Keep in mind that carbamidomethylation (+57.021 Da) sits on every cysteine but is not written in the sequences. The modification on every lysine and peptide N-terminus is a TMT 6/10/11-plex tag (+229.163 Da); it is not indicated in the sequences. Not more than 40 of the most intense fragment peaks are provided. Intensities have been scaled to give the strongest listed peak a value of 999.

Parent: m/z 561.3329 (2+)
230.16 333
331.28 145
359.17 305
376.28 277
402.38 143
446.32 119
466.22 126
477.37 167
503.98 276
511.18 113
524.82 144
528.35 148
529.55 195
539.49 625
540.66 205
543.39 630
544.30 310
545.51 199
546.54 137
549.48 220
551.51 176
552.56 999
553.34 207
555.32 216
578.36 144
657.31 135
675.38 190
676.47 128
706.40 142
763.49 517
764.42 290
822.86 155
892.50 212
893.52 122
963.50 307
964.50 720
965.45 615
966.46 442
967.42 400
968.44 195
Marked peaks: 376.28 [y1+ +K], 477.37 [y2+ +T], 578.36 [y3+ +T], 706.40 [y5+ +GA], 763.49 [y6+ +G], 359.17 [b1+ +E], 331.28 [a1+], 552.56 [parent-H2O++], 764.42 [y6+ iso1]
Top candidate: EGGATTK
Confidence: 0.98
Molecular formula: C42[13C]8H86N10[15N]2O16
Precursor error: +1.7 ppm
Bond coverage: 5 of 6
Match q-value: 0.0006
Observed mass: 1120.651 Da

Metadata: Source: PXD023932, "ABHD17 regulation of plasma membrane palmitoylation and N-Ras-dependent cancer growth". Sampled organism(s): Homo sapiens. Recorded for this sample: strain: OCI-AML3; material: cells. Enzyme: trypsin. Note that fragmentation was by CID. Fragment m/z values are accurate only to about 0.5.